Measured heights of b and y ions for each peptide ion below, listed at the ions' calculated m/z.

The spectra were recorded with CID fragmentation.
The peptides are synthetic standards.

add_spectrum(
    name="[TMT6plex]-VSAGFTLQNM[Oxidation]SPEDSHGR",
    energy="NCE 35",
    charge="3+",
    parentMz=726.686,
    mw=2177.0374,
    peaks=[(232.14, 6, "y2"), (329.24, 6, "b1"), (369.20, 12, "y3"), (399.18, 24, "y7^2"), (416.27, 9, "b2"), (442.70, 18, "y8^2"), (456.23, 50, "y4"), (487.31, 12, "b3"), (516.21, 12, "y9^2"), (544.33, 18, "b4"), (571.26, 26, "y5"), (573.24, 32, "y10^2"), (637.26, 24, "y11^2"), (691.40, 65, "b5"), (693.81, 26, "y12^2"), (700.30, 100, "y6"), (744.33, 15, "y13^2"), (792.45, 65, "b6"), (797.35, 100, "y7"), (817.86, 6, "y14^2"), (846.38, 6, "y15^2"), (881.89, 6, "y16^2"), (884.39, 68, "y8"), (905.53, 56, "b7"), (925.41, 15, "y17^2"), (973.96, 26, "b16^2"), (1002.47, 21, "b17^2"), (1031.42, 18, "y9"), (1033.59, 47, "b8"), (1145.46, 32, "y10"), (1147.63, 18, "b9"), (1273.52, 6, "y11"), (1294.67, 24, "b10"), (1381.70, 12, "b11")]
)

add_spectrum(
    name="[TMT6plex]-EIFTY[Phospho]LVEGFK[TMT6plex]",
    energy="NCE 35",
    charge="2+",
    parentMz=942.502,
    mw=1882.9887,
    peaks=[(359.21, 47, "b1"), (376.28, 38, "y1"), (472.30, 51, "b2"), (523.34, 14, "y2"), (580.37, 100, "y3"), (619.37, 37, "b3"), (633.32, 1, "y8^2"), (709.41, 51, "y4"), (720.41, 18, "b4"), (808.48, 31, "y5"), (921.56, 31, "y6"), (963.44, 13, "b5"), (1076.53, 33, "b6"), (1164.59, 15, "y7"), (1175.60, 45, "b7"), (1265.64, 38, "y8"), (1304.64, 57, "b8"), (1361.66, 12, "b9"), (1412.71, 66, "y9"), (1508.73, 20, "b10"), (1525.79, 24, "y10")]
)

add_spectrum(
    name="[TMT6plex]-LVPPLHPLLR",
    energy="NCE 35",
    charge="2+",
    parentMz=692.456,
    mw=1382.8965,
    peaks=[(343.25, 48, "b1"), (442.32, 59, "b2"), (443.79, 3, "b6^2"), (471.80, 4, "y8^2"), (492.32, 2, "b7^2"), (498.34, 5, "y4"), (548.86, 3, "b8^2"), (605.40, 7, "b9^2"), (635.40, 4, "y5"), (636.43, 3, "b4"), (748.48, 2, "y6"), (749.51, 3, "b5"), (845.54, 4, "y7"), (886.57, 6, "b6"), (942.59, 100, "y8"), (1041.66, 19, "y9"), (1096.71, 1, "b8"), (1209.79, 6, "b9")]
)

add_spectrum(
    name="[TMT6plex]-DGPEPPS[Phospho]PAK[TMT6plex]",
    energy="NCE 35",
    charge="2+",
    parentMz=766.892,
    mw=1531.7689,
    peaks=[(345.20, 24, "b1"), (376.28, 14, "y1"), (402.22, 4, "b2"), (404.71, 1, "y5^2"), (447.31, 2, "y2"), (453.24, 2, "y6^2"), (499.27, 3, "b3"), (544.37, 100, "y3"), (594.80, 1, "y9^2"), (628.31, 96, "b4"), (711.36, 5, "y4"), (725.37, 4, "b5"), (808.42, 12, "y5"), (905.47, 39, "y6"), (989.42, 3, "b7"), (1034.51, 1, "y7"), (1131.56, 1, "y8"), (1157.51, 5, "b9"), (1188.59, 15, "y9")]
)

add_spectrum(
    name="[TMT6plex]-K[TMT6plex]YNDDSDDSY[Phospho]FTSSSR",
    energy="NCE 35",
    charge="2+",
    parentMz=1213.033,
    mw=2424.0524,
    peaks=[(436.22, 4, "y4"), (537.26, 44, "y5"), (565.21, 2, "y9^2"), (587.43, 14, "b1"), (666.24, 1, "y11^2"), (684.33, 8, "y6"), (706.34, 3, "b8^2"), (723.76, 7, "y12^2"), (749.86, 2, "b9^2"), (750.49, 5, "b2"), (838.29, 1, "y14^2"), (864.53, 10, "b3"), (871.37, 2, "b10^2"), (919.82, 2, "y15^2"), (927.36, 5, "y7"), (944.91, 6, "b11^2"), (979.56, 84, "b4"), (995.43, 2, "b12^2"), (1014.39, 68, "y8"), (1038.95, 2, "b13^2"), (1082.46, 3, "b14^2"), (1094.59, 100, "b5"), (1125.98, 6, "b15^2"), (1129.42, 52, "y9"), (1181.62, 10, "b6"), (1244.45, 4, "y10"), (1296.65, 57, "b7"), (1331.48, 63, "y11"), (1411.67, 69, "b8"), (1446.51, 41, "y12"), (1498.71, 2, "b9"), (1561.53, 4, "y13"), (1675.58, 4, "y14"), (1741.74, 3, "b10"), (1838.64, 6, "y15"), (1888.80, 2, "b11"), (1989.85, 1, "b12")]
)

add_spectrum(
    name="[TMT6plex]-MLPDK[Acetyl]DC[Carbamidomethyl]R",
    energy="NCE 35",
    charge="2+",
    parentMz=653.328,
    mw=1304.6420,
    peaks=[(335.15, 93, "y2"), (361.21, 30, "b1"), (473.23, 3, "y7^2"), (474.29, 42, "b2"), (571.35, 1, "b3"), (620.28, 57, "y4"), (686.37, 56, "b4"), (735.31, 2, "y5"), (832.36, 34, "y6"), (856.48, 6, "b5"), (945.45, 15, "y7"), (971.51, 100, "b6"), (1131.54, 4, "b7")]
)

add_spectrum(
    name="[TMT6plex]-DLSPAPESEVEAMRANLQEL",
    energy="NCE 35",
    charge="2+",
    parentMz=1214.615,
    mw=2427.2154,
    peaks=[(345.20, 19, "b1"), (458.28, 30, "b2"), (545.31, 66, "b3"), (642.37, 7, "b4"), (713.40, 57, "b5"), (809.89, 2, "y14^2"), (810.46, 3, "b6"), (843.47, 15, "y7"), (858.42, 4, "y15^2"), (871.44, 16, "b14^2"), (893.94, 2, "y16^2"), (906.95, 8, "b15^2"), (939.50, 30, "b7"), (942.46, 6, "y17^2"), (963.98, 34, "b16^2"), (974.51, 12, "y8"), (985.98, 2, "y18^2"), (1020.52, 13, "b17^2"), (1026.53, 7, "b8"), (1042.52, 3, "y19^2"), (1045.55, 52, "y9"), (1084.55, 69, "b18^2"), (1149.07, 50, "b19^2"), (1155.57, 27, "b9"), (1174.59, 21, "y10"), (1254.64, 14, "b10"), (1273.66, 34, "y11"), (1383.68, 36, "b11"), (1402.70, 8, "y12"), (1454.72, 14, "b12"), (1489.73, 45, "y13"), (1585.76, 11, "b13"), (1618.77, 4, "y14"), (1715.83, 86, "y15"), (1741.86, 3, "b14"), (1786.86, 11, "y16"), (1812.90, 2, "b15"), (1883.92, 100, "y17"), (1926.94, 2, "b16"), (1970.95, 32, "y18")]
)

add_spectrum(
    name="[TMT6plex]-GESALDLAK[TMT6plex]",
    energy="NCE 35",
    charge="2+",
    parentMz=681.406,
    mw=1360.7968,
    peaks=[(287.19, 4, "b1"), (376.28, 27, "y1"), (416.23, 18, "b2"), (447.31, 17, "y2"), (503.27, 10, "b3"), (560.40, 100, "y3"), (574.30, 21, "b4"), (675.42, 11, "y4"), (687.39, 8, "b5"), (788.51, 13, "y5"), (802.41, 100, "b6"), (859.55, 8, "y6"), (915.50, 16, "b7"), (946.58, 20, "y7"), (986.54, 18, "b8"), (1075.62, 3, "y8")]
)

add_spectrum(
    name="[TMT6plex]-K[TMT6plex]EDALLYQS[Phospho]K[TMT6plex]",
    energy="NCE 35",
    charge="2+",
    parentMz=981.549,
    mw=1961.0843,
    peaks=[(376.28, 20, "y1"), (474.24, 5, "y5^2"), (543.27, 5, "y2"), (564.86, 3, "b6^2"), (587.43, 15, "b1"), (646.39, 2, "b7^2"), (710.42, 2, "b8^2"), (716.47, 12, "b2"), (793.92, 4, "b9^2"), (831.50, 100, "b3"), (834.40, 9, "y4"), (902.53, 21, "b4"), (947.48, 9, "y5"), (1015.62, 15, "b5"), (1060.56, 4, "y6"), (1128.70, 22, "b6"), (1131.60, 49, "y7"), (1246.63, 4, "y8"), (1291.77, 19, "b7"), (1375.67, 3, "y9"), (1419.82, 13, "b8"), (1586.82, 1, "b9")]
)

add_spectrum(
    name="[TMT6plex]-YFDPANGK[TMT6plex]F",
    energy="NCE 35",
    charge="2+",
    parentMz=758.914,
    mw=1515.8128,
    peaks=[(393.23, 6, "b1"), (523.34, 1, "y2"), (540.30, 5, "b2"), (580.37, 4, "y3"), (655.33, 97, "b3"), (676.37, 11, "b8^2"), (694.41, 4, "y4"), (823.42, 1, "b5"), (862.50, 100, "y6"), (937.46, 2, "b6"), (977.53, 5, "y7"), (1124.59, 7, "y8")]
)

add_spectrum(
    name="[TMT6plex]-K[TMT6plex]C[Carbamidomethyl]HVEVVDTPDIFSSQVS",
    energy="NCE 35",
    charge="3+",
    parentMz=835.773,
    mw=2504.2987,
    peaks=[(606.35, 8, "b6^2"), (654.31, 6, "y6"), (655.89, 17, "b7^2"), (713.40, 69, "b8^2"), (763.92, 36, "b9^2"), (812.45, 3, "b10^2"), (869.96, 33, "b11^2"), (926.51, 100, "b12^2"), (979.47, 6, "y9"), (1000.04, 67, "b13^2"), (1043.56, 19, "b14^2"), (1080.52, 6, "y10"), (1087.07, 17, "b15^2"), (1151.10, 25, "b16^2")]
)

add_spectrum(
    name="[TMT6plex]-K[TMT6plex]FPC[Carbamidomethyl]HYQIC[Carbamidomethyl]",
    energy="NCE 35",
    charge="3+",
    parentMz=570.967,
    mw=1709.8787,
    peaks=[(179.05, 10, "y1"), (292.13, 14, "y2"), (294.22, 1, "b1^2"), (367.75, 5, "b2^2"), (496.29, 12, "b4^2"), (564.82, 3, "b5^2"), (583.25, 1, "y4"), (646.35, 23, "b6^2"), (710.38, 100, "b7^2"), (734.50, 1, "b2"), (766.93, 40, "b8^2")]
)

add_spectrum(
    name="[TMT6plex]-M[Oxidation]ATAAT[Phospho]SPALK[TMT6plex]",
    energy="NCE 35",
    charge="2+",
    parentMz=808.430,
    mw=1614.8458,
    peaks=[(376.28, 27, "y1"), (377.21, 11, "b1"), (448.24, 2, "b2"), (463.25, 3, "y6^2"), (489.36, 8, "y2"), (498.77, 1, "y7^2"), (549.29, 5, "b3"), (560.40, 5, "y3"), (620.33, 11, "b4"), (657.45, 31, "y4"), (691.36, 10, "b5"), (744.48, 100, "y5"), (872.38, 2, "b6"), (925.50, 4, "y6"), (959.41, 2, "b7"), (996.53, 3, "y7"), (1056.46, 2, "b8"), (1067.57, 3, "y8"), (1127.50, 2, "b9"), (1168.62, 3, "y9"), (1239.65, 5, "y10"), (1240.58, 11, "b10")]
)

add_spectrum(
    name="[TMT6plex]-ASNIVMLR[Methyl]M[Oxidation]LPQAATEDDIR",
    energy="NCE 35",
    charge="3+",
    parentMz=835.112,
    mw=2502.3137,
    peaks=[(288.20, 32, "y2"), (301.21, 1, "b1"), (388.24, 2, "b2"), (403.23, 7, "y3"), (445.71, 7, "y8^2"), (502.28, 2, "b3"), (509.74, 1, "y9^2"), (518.26, 3, "y4"), (558.27, 5, "y10^2"), (564.84, 15, "b8^2"), (614.81, 2, "y11^2"), (615.37, 6, "b4"), (638.36, 5, "b9^2"), (647.30, 3, "y5"), (688.33, 23, "y12^2"), (694.90, 9, "b10^2"), (714.43, 9, "b5"), (743.43, 3, "b11^2"), (748.35, 10, "y6"), (773.39, 7, "y13^2"), (807.46, 8, "b12^2"), (819.38, 7, "y7"), (842.98, 3, "b13^2"), (845.48, 4, "b6"), (878.49, 6, "b14^2"), (890.42, 6, "y8"), (895.45, 2, "y15^2"), (929.02, 3, "b15^2"), (944.98, 16, "y16^2"), (958.56, 4, "b7"), (993.54, 8, "b16^2"), (1001.53, 2, "y17^2"), (1018.48, 7, "y9"), (1051.05, 28, "b17^2"), (1058.55, 8, "y18^2"), (1102.06, 100, "y19^2"), (1108.57, 100, "b18^2"), (1115.53, 15, "y10"), (1128.68, 3, "b8"), (1165.11, 18, "b19^2"), (1228.62, 2, "y11"), (1375.65, 3, "y12"), (1388.80, 3, "b10")]
)